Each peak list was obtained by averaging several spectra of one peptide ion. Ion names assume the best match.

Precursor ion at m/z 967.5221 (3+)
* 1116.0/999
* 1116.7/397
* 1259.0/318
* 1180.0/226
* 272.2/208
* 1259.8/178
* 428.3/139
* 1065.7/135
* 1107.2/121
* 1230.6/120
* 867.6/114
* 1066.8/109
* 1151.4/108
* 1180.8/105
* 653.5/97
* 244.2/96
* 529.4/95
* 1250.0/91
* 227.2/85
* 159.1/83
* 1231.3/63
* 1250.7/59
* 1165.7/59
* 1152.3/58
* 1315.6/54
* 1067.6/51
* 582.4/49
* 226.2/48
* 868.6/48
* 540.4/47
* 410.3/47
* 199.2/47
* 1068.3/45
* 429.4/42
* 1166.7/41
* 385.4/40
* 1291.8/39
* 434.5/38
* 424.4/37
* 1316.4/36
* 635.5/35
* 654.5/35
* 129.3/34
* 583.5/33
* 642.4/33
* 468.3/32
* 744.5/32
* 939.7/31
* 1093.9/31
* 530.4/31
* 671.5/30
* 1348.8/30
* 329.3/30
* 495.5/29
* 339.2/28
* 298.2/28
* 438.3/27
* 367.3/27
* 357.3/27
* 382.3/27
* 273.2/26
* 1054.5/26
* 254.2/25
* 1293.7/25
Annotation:
- 1116.0: y21 2+
- 1259.0: y25 2+
- 1180.0: y23 2+
- 272.2: b3
- 428.3: y4
- 1065.7: y10
- 1230.6: y24 2+
- 867.6: y8
- 1066.8: y10 isotope
- 1151.4: y22 2+
- 653.5: b8-H2O
- 244.2: y2
- 529.4: y5
- 1250.0: y25-H2O 2+
- 227.2: y2-NH3
- 159.1: b2
- 582.4: b7-H2O
- 226.2: y2-H2O
- 868.6: y8 isotope
- 410.3: y4-H2O
- 429.4: y4 isotope
- 385.4: b4
- 1291.8: y12
- 434.5: y8 2+
- 424.4: b5-H2O
- 654.5: b8-H2O isotope
- 642.4: y6
- 530.4: y5 isotope
- 671.5: b8
- 1348.8: y13
- 367.3: b4-H2O
- 357.3: a4
- 254.2: b3-H2O
Sequence: SALLGTGAPPSRPLSFGPEPTPQITPSPK
Match probability: 99%
Chemical formula: C131H210N34O40
Order not shown by the fragments: S1-A2, P9-F16, P18-E19, P20-T21, P22-Q23, P26-S27, P28-K29

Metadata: Species sampled: Zea mays. Note that fragmentation was by HCD. Fragment m/z values are accurate only to about 0.5.